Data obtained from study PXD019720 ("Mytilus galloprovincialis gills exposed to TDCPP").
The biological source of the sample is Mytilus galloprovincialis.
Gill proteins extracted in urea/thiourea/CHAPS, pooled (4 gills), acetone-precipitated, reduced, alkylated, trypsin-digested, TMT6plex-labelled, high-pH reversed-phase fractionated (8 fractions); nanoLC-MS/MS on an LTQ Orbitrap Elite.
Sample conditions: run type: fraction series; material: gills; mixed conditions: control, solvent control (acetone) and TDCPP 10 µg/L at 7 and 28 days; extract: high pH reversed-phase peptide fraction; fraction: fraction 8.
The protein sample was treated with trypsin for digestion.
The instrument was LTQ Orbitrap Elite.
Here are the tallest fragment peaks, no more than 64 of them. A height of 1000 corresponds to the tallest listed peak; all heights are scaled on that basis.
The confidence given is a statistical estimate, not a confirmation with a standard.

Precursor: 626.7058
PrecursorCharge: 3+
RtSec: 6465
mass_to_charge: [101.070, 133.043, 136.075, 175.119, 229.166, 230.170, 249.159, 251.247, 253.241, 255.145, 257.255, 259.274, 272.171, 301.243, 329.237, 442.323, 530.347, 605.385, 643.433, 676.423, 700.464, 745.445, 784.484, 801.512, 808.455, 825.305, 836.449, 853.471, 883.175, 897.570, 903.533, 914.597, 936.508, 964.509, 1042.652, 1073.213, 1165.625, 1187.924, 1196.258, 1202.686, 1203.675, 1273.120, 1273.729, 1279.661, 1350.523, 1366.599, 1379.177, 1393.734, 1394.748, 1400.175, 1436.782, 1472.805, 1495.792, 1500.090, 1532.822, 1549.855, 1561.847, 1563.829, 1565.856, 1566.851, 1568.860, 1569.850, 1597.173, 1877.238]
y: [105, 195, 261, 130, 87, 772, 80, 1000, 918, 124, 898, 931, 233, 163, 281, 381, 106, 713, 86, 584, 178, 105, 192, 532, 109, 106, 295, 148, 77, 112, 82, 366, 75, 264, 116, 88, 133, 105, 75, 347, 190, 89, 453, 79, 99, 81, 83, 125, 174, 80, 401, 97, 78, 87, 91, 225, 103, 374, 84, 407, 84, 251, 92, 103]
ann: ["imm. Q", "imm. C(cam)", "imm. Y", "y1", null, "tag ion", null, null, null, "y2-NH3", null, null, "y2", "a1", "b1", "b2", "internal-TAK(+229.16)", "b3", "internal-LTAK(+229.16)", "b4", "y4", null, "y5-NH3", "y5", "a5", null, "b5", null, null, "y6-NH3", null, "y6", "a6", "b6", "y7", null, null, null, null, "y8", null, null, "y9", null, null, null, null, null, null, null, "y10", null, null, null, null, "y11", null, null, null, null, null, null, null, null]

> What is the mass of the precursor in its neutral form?
The m/z less the proton mass (1.00728), all multiplied by 3, is 1877.096 Da.

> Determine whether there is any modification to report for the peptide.
Yes, specifically a TMT 6/10/11-plex tag on the N-terminus, carbamidomethylation on C5 and a TMT 6/10/11-plex tag on K10.

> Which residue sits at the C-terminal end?
Arginine (R).

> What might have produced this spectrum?
(+229.16)-VLYAC(+57.02)QLTAK(+229.16)PR, probability 0.99

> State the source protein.
Elongation factor 2 (MGAL_10B026869, A0A8B6EYD8), residues 712 to 723.